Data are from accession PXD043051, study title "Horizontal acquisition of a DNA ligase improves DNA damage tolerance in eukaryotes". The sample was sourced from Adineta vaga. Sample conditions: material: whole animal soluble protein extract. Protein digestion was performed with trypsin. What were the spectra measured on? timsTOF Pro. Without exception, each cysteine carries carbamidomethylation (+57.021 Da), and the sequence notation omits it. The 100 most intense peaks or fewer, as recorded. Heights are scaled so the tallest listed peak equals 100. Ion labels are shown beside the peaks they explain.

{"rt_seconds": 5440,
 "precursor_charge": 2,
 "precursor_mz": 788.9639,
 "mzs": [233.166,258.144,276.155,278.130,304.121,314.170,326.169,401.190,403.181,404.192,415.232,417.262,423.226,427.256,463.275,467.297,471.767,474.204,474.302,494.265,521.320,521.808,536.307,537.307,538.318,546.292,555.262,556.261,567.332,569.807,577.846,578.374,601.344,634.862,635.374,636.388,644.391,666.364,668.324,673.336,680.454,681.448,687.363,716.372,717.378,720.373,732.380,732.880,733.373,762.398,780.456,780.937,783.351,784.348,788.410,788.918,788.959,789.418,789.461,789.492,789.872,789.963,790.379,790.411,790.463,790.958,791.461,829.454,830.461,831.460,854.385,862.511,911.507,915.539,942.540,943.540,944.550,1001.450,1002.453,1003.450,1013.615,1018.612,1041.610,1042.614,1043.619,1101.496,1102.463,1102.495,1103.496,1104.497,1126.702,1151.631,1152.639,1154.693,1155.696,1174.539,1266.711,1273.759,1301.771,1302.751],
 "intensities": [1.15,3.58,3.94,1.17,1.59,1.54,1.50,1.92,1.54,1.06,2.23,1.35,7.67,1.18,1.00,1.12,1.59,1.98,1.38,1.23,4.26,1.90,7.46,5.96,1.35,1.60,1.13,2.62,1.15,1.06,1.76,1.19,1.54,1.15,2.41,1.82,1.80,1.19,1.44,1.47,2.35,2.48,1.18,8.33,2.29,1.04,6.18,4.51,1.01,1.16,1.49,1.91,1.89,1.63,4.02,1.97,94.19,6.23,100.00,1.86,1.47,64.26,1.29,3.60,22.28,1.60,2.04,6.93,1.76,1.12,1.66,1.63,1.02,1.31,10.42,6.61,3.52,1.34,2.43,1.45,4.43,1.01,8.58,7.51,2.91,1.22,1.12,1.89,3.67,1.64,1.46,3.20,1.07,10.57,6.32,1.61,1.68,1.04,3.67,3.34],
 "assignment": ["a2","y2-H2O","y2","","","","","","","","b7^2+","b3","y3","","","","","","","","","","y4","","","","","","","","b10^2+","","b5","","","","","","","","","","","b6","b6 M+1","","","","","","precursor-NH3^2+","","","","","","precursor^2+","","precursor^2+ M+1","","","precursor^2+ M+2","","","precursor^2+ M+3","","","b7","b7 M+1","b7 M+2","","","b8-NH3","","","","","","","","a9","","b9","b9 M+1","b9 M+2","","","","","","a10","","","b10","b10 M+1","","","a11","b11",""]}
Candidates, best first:
1. FIRPSDLVILFEK - 60%
2. FIRPSDLIVLFEK - 40%